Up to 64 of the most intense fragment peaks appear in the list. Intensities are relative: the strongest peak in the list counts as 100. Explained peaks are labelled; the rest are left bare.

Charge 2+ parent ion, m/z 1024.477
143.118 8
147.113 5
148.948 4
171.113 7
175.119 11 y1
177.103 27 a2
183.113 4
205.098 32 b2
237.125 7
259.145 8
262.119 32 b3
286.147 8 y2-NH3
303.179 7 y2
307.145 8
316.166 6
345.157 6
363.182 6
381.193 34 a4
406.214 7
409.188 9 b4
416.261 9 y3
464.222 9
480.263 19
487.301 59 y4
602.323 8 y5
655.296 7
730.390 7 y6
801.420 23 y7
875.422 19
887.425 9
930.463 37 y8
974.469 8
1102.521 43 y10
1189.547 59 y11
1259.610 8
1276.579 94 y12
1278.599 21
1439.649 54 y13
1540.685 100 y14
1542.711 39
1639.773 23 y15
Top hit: GFGFVTYSSGDEAQDAIQR [99%]
Modified residues: none
Theoretical neutral mass: 2046.9283 Da
Explained intensity: 76%
Bonds covered: 16 of 18
Organism: Dictyostelium discoideum
Order taken from the database: G1-F2, G10-D11

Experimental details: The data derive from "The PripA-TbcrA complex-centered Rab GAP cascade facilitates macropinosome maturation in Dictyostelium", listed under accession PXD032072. The sample originates from Dictyostelium discoideum. The digesting enzyme was trypsin. How were the spectra acquired? On Q Exactive, using HCD.